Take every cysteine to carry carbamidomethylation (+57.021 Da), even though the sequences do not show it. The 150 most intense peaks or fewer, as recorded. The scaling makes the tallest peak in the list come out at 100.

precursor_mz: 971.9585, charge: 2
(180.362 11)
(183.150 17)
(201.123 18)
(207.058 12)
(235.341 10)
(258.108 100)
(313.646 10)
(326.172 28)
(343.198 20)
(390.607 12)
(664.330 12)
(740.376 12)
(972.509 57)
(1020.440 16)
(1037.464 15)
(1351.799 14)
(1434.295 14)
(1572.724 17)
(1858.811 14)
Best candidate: AADIPLDVQYGDLDYM[Oxidation]K - low
Observed mass: 1941.902 Da
Labelled peaks: 1020.440 y8; 1572.724 y13; 258.108 b3; 326.172 int(DIP)

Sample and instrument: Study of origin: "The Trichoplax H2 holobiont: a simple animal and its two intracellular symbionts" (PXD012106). Sampled organism(s): Trichoplax sp. H2. Sample details: material: whole animals. Proteins were digested with trypsin. Acquired on Q Exactive with HCD.